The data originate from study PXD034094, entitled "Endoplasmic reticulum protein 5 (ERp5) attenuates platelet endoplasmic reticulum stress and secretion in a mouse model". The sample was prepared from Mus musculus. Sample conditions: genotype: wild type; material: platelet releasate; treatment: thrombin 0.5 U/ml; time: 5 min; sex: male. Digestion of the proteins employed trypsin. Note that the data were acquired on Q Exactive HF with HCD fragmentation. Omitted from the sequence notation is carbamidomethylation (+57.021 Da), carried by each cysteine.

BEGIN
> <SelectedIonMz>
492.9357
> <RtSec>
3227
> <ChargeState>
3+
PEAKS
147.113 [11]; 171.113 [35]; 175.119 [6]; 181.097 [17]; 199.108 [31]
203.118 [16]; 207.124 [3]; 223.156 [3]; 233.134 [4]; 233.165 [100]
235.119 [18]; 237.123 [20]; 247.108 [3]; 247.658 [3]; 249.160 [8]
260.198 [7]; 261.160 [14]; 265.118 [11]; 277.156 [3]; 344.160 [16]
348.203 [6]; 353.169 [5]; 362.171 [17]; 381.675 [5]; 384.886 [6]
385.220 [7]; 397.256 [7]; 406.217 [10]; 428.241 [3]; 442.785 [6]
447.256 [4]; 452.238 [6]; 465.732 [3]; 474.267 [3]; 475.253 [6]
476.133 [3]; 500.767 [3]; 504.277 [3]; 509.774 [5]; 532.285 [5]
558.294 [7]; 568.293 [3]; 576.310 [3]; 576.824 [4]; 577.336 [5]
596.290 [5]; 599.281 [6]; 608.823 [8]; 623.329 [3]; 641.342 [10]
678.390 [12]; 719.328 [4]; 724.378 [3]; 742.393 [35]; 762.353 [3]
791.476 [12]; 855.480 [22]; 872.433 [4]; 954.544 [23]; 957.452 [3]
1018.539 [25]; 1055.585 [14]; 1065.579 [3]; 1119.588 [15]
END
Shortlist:
* FLPTYLTM[Oxidation]PHIK (99%)
Error: +0.4 ppm
Matched intensity: 81%
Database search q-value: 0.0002
Source protein: Plasma protease C1 inhibitor (Serping1, P97290)
Protein's organism: Mus musculus
Precursor neutral mass: 1475.785 Da
Labelled peaks:
  147.113 y1
  171.113 internal PT-CO
  181.097 internal PT-H2O
  199.108 internal PT
  207.124 internal PH-CO
  233.165 a2
  235.119 internal PH
  237.123 internal TY-CO
  247.108 internal TY-H2O
  247.658 y4++
  249.160 internal YL-CO
  260.198 y2
  261.160 b2
  265.118 internal TY
  277.156 internal YL
  344.160 internal PTY-H2O
  348.203 internal PHI
  362.171 internal PTY
  397.256 y3
  406.217 y10+++
  428.241 y7++
  475.253 internal LPTY
  500.767 y8-H2O++
  509.774 y8++
  576.824 y10-CH4SO++
  608.823 y10++
  641.342 y5
  678.390 y6-CH4SO
  724.378 y6-H2O
  742.393 y6
  791.476 y7-CH4SO
  855.480 y7
  954.544 y8-CH4SO
  1018.539 y8
  1055.585 y9-CH4SO
  1119.588 y9